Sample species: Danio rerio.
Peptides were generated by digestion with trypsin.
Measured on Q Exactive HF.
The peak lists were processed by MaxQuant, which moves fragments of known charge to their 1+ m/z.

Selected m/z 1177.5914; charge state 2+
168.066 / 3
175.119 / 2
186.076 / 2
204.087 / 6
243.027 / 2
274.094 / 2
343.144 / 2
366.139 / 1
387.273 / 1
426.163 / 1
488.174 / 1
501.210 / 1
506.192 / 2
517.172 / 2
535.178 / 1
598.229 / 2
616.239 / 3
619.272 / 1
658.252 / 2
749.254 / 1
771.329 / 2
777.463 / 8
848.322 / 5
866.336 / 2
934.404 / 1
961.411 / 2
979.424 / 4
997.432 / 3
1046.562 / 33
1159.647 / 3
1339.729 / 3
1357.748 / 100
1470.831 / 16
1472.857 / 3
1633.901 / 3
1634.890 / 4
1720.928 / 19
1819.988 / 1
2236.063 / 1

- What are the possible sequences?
  DGTC[+57.0215]TVSYLPTLPGDYNILVR - very strong

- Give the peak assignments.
    175.119 y1
  387.273 y3
  517.172 b5-H2O
  535.178 b5
  616.239 b6-H2O
  777.463 y6
  866.336 b8-H2O
  979.424 b9-H2O
  997.432 b9
  1046.562 y9
  1159.647 y10
  1339.729 y12-H2O
  1357.748 y12
  1470.831 y13
  1633.901 y14
  1720.928 y15
  1819.988 y16

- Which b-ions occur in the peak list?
  b5 and b9.

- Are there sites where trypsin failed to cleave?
  It has none.